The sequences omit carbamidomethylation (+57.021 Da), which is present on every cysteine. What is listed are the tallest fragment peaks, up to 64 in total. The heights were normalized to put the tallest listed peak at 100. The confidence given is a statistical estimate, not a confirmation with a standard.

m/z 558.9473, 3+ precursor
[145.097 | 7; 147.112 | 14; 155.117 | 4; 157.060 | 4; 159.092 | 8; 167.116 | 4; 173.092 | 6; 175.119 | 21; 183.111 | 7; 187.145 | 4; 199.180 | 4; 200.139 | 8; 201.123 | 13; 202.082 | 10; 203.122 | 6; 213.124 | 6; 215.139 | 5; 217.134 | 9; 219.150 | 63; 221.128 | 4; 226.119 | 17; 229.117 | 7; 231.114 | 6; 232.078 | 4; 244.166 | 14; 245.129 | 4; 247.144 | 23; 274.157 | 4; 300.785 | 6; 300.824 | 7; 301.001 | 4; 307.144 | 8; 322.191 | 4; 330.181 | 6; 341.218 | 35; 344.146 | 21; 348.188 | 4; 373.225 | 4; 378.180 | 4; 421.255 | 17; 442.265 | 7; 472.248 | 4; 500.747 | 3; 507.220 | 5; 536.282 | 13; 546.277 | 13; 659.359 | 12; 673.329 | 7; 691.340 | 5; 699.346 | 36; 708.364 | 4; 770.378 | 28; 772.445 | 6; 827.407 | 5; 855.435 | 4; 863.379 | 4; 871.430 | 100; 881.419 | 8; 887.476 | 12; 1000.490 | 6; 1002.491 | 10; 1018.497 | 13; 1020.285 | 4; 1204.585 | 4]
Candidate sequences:
1. FPQVSNFFEHTPPK 0.99
Chemical formula: C80H111N19O21
Explained intensity: 17%
Neutral mass: 1673.820 Da
Residues the ladder does not order: F1-P2, Q3-V4, S5-N6, E9-H10
Peak labels:
[145.097 | 7 (?); 147.112 | 14 (y1); 155.117 | 4 (?); 157.060 | 4 (?); 159.092 | 8 (?); 167.116 | 4 (?); 173.092 | 6 (?); 175.119 | 21 (?); 183.111 | 7 (?); 187.145 | 4 (?); 199.180 | 4 (?); 200.139 | 8 (?); 201.123 | 13 (?); 202.082 | 10 (?); 203.122 | 6 (?); 213.124 | 6 (y4-17^2); 215.139 | 5 (?); 217.134 | 9 (a2); 219.150 | 63 (?); 221.128 | 4 (?); 226.119 | 17 (?); 229.117 | 7 (?); 231.114 | 6 (?); 232.078 | 4 (?); 244.166 | 14 (y2); 245.129 | 4 (b2); 247.144 | 23 (?); 274.157 | 4 (?); 300.785 | 6 (?); 300.824 | 7 (?); 301.001 | 4 (?); 307.144 | 8 (?); 322.191 | 4 (?); 330.181 | 6 (?); 341.218 | 35 (y3); 344.146 | 21 (?); 348.188 | 4 (?); 373.225 | 4 (?); 378.180 | 4 (?); 421.255 | 17 (?); 442.265 | 7 (y4); 472.248 | 4 (b4); 500.747 | 3 (?); 507.220 | 5 (?); 536.282 | 13 (?); 546.277 | 13 (?); 659.359 | 12 (?); 673.329 | 7 (b6); 691.340 | 5 (y6-17); 699.346 | 36 (?); 708.364 | 4 (y6); 770.378 | 28 (?); 772.445 | 6 (?); 827.407 | 5 (?); 855.435 | 4 (y7); 863.379 | 4 (?); 871.430 | 100 (?); 881.419 | 8 (?); 887.476 | 12 (?); 1000.490 | 6 (?); 1002.491 | 10 (y8); 1018.497 | 13 (?); 1020.285 | 4 (?); 1204.585 | 4 (?)]
Probably mixed in: LDDLINWAR/2 at m/z 558.30, with y1 175.119, b2 229.117, b3 344.146, y4 546.277, y5 659.359, y6 772.445, y7 887.476

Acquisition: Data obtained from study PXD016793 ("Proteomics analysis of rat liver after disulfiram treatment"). organism=Rattus norvegicus. Experimental condition: strain: Sprague-Dawley; material: liver; treatment: none (standard diet alone); dose: 0 mg/kg body weight; medium: standard diet; time: 12 weeks. Peptides were produced with trypsin as the protease. Instrument: Q Exactive (fragmentation by HCD).